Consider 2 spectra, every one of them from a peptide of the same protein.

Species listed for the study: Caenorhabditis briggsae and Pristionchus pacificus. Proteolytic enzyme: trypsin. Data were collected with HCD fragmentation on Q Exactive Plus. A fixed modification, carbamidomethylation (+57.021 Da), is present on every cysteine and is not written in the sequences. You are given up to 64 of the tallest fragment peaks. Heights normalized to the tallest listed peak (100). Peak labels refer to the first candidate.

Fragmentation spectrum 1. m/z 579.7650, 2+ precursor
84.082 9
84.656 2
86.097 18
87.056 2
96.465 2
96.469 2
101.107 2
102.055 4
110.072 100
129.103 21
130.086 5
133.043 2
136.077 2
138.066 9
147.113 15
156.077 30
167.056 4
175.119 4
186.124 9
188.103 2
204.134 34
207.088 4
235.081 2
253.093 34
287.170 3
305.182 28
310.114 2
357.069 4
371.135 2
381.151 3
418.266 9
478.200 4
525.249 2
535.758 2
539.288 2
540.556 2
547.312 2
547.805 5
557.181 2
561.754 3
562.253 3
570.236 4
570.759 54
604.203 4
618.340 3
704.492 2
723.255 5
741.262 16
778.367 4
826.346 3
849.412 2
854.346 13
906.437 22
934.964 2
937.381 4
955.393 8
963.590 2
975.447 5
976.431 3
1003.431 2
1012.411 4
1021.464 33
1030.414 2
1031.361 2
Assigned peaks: 110.07 [imm H]; 570.76 [prec-H2O^2]; 253.09 [b2]; 204.13 [y2]; 1021.46 [y10]; 305.18 [y3]; 906.44 [y9]; 129.10 [y1-H2O]; 86.10 [imm L/I]; 741.26 [b7]; 147.11 [y1]; 854.35 [b8]; 84.08 [imm K-NH3]; 418.27 [y4]; 186.12 [y2-H2O]; 955.39 [b9]; 723.26 [b7-H2O]; 130.09 [y1-NH3]; 1012.41 [b10]; 102.06 [imm E]; 937.38 [b9-H2O]; 478.20 [b9^2]; 826.35 [a8]; 618.34 [y6]; 287.17 [y3-H2O]; 381.15 [b4]; 547.31 [y5]; 310.11 [b3]; 133.04 [imm C(cam)]; 849.41 [y8]; 235.08 [b2-H2O]; 371.14 [b7^2]; 101.11 [imm K]
Ranked matches:
#1 HN(+0.98)GACAEITGK, 0.99

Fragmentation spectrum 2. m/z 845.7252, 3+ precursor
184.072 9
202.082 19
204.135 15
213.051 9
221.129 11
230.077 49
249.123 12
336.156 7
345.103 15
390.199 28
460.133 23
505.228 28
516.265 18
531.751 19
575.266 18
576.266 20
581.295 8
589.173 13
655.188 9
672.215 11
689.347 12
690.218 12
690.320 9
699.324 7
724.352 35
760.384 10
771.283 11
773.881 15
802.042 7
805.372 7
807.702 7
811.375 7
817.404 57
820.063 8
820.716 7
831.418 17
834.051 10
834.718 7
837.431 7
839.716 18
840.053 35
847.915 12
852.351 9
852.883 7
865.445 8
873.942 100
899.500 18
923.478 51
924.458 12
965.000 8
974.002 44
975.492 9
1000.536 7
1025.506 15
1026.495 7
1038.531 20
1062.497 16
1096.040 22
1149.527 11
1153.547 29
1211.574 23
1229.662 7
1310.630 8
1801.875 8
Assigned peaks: 873.94 [y18^2]; 817.40 [y17^2]; 923.48 [y19^2]; 230.08 [b2]; 974.00 [y20^2]; 724.35 [y15^2]; 840.05 [prec-NH3^3]; 1153.55 [y23^2]; 505.23 [y5]; 390.20 [y4]; 460.13 [b4]; 1211.57 [y13]; 1096.04 [y22^2]; 1038.53 [y21^2]; 576.27 [y6]; 202.08 [a2]; 839.72 [prec-H2O^3]; 831.42 [y9]; 773.88 [y16^2]; 204.14 [y2]; 345.10 [b3]; 1025.51 [y11]; 589.17 [b5]; 689.35 [y7]; 690.22 [b6]; 771.28 [b7-H2O]; 672.22 [b6-H2O]; 760.38 [y8]; 213.05 [b2-NH3]; 1310.63 [y14]; 965.00 [y20-H2O^2]; 865.45 [y18-NH3^2]; 852.88 [b16^2]
Ranked matches:
#1 NDDDETVLSVHVADGHAAIAN(+0.98)GEGK, 0.99

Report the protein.
Uncharacterized protein (WBGene00104946, A0A8R1YFW3, Pristionchus pacificus).